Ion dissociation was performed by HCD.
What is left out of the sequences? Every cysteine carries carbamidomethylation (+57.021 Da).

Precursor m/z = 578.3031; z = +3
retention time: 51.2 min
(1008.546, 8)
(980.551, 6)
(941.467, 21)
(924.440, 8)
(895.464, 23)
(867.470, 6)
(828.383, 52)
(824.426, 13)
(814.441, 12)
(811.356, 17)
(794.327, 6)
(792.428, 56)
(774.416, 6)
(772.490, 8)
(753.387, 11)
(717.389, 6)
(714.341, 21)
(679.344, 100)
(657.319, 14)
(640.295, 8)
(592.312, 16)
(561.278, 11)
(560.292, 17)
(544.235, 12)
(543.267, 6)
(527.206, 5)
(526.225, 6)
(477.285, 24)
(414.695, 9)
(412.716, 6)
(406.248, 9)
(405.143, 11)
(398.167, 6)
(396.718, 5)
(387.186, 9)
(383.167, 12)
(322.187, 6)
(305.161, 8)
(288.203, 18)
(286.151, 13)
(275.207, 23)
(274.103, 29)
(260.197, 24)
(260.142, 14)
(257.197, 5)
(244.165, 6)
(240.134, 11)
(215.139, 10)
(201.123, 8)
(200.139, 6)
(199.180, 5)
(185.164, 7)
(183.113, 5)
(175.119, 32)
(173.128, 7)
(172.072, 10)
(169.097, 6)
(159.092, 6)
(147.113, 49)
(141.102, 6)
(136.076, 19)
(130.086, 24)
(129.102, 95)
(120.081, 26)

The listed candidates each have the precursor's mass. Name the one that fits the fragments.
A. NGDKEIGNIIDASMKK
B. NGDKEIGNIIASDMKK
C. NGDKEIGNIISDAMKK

Candidate C, NGDKEIGNIISDAMKK.

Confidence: 99%
Interpreted peaks:
mz,ion
147.113,y1+
275.207,y2+
406.248,y3+
477.285,y4+
592.312,y5+
679.344,y6+
792.428,y7+
396.718,y7++
172.072,b2+
544.235,b5+
657.319,b6+
714.341,b7+
828.383,b8+
414.695,b8++
941.467,b9+
129.102,y1-H2O+
130.086,y1-NH3+
257.197,y2-H2O+
774.416,y7-H2O+
398.167,b4-NH3+
526.225,b5-H2O+
527.206,b5-NH3+
640.295,b6-NH3+
811.356,b8-NH3+
924.440,b9-NH3+
173.128,internal-IS-CO
183.113,internal-IS-H2O
201.123,internal-IS
260.142,internal-MK
274.103,internal-SDA
387.186,internal-ISDA
405.143,internal-SDAM